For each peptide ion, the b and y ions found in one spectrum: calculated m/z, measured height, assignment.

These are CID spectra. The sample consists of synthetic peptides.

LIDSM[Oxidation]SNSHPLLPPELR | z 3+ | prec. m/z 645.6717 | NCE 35
227.175	5	b2
288.203	3	y2
342.202	2	b3
429.234	1	b4
467.790	4	y8^2
514.298	3	y4
536.319	1	y9^2
576.270	2	b5
579.835	3	y10^2
606.290	3	b11^2
611.351	9	y5
636.857	18	y11^2
663.302	1	b6
680.373	4	y12^2
724.435	1	y6
753.890	3	y13^2
797.406	10	y14^2
824.406	1	b15^2
837.519	2	y7
854.920	100	y15^2
864.377	1	b8
911.462	3	y16^2
934.572	2	y8
1001.436	2	b9
1098.488	4	b10

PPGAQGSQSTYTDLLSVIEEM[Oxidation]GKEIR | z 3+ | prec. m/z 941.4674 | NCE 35
288.203	33	y2
417.246	22	y3
545.341	11	y4
560.787	11	y9^2
595.283	11	b7
602.362	33	y5
653.837	22	y11^2
710.379	11	y12^2
723.342	33	b8
749.397	33	y6
766.921	33	y13^2
810.374	11	b9
874.959	22	y15^2
878.440	56	y7
911.422	78	b10
1007.483	78	y8
1050.530	22	y18^2
1074.485	33	b11
1120.567	89	y9
1175.533	22	b12
1186.586	22	y21^2
1219.635	33	y10
1250.615	22	y22^2
1268.100	44	b24^2
1290.560	100	b13
1306.667	56	y11
1314.645	22	y24^2
1324.642	22	b25^2
1403.644	22	b14
1419.751	22	y12
1516.728	22	b15

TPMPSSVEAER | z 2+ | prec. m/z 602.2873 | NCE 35
199.108	3	b2
330.148	8	b3
375.199	4	y3
437.717	21	y8^2
503.237	46	y9^2
504.241	18	y4
551.763	9	y10^2
690.342	4	y6
777.374	10	y7
829.376	2	b8
874.427	100	y8
1005.467	14	y9
1029.456	2	b10

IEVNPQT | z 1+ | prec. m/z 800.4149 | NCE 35
243.134	2	b2
345.177	100	y3
456.245	14	b4
459.220	21	y4
553.298	7	b5
558.288	12	y5
681.357	54	b6

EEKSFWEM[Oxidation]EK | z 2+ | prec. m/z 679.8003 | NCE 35
259.092	2	b2
276.155	5	y2
369.660	13	y5^2
387.187	5	b3
404.187	7	b6^2
423.191	18	y3
443.194	1	y6^2
474.219	7	b4
486.710	2	y7^2
542.226	6	b8^2
550.758	71	y8^2
552.233	31	y4
606.747	31	b9^2
615.279	100	y9^2
621.288	11	b5
738.313	39	y5
807.367	5	b6
885.381	36	y6
936.410	6	b7
972.413	80	y7
1083.445	4	b8
1100.508	8	y8
1212.488	5	b9
1229.551	2	y9

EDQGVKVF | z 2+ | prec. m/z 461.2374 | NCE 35
166.086	15	y1
245.077	2	b2
265.155	7	y2
339.203	4	y6^2
373.135	3	b3
378.698	10	b7^2
393.250	100	y3
396.716	2	y7^2
430.157	4	b4
492.318	3	y4
529.225	12	b5
549.340	13	y5
657.320	2	b6
677.398	4	y6
756.389	13	b7

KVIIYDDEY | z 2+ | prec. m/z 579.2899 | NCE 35
182.081	14	y1
228.171	10	b2
311.124	4	y2
341.255	29	b3
426.151	8	y3
454.339	70	b4
488.753	9	b8^2
541.178	30	y4
617.402	57	b5
704.241	68	y5
732.429	13	b6
817.325	45	y6
847.456	12	b7
930.409	16	y7
976.499	100	b8

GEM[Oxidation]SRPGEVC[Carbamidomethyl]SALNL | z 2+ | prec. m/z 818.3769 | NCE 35
246.145	3	y2
359.229	4	y3
430.266	1	y4
517.298	2	y5
577.240	37	b5
639.266	15	b12^2
674.293	2	b6
677.329	10	y6
695.808	66	b13^2
725.345	7	y13^2
731.314	3	b7
752.830	100	b14^2
776.397	7	y7
860.357	13	b8
959.425	18	b9
1059.514	34	y10
1119.456	10	b10
1206.488	6	b11
1215.615	2	y11
1277.525	17	b12
1302.647	1	y12
1390.609	28	b13

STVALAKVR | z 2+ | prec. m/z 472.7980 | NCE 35
175.119	17	y1
189.087	9	b2
237.163	2	y4^2
274.187	15	y2
288.155	17	b3
293.705	8	y5^2
329.224	39	y6^2
359.193	31	b4
378.758	100	y7^2
385.742	3	b8^2
402.282	31	y3
429.282	18	y8^2
543.314	6	b6
586.404	72	y5
657.441	83	y6
671.409	2	b7
756.509	27	y7
770.477	9	b8

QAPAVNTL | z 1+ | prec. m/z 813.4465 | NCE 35
347.193	2	y3
368.193	1	b4
446.261	2	y4
467.261	10	b5
581.304	5	b6
614.351	100	y6
682.352	8	b7
685.388	1	y7

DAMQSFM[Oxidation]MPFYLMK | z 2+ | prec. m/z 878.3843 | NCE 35
278.153	12	y2
318.112	5	b3
391.237	26	y3
446.170	10	b4
533.202	12	b5
554.301	14	y4
612.287	2	y9^2
655.803	2	y10^2
680.271	14	b6
701.369	12	y5
719.832	50	y11^2
785.352	60	y12^2
798.422	100	y6
820.871	26	y13^2
827.306	36	b7
929.462	64	y7
958.347	38	b8
1055.400	7	b9
1076.498	60	y8
1202.468	17	b10
1223.566	48	y9
1310.598	74	y10
1365.531	29	b11
1438.657	10	y11
1478.615	21	b12
1609.656	24	b13

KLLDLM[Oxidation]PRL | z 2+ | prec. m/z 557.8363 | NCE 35
242.186	13	b2
355.270	10	b3
385.256	33	y3
437.247	1	y7^2
470.297	48	b4
492.289	20	b8^2
493.789	4	y8^2
532.291	19	y4
583.381	8	b5
645.375	71	y5
730.417	12	b6
760.402	48	y6
873.486	100	y7
986.570	59	y8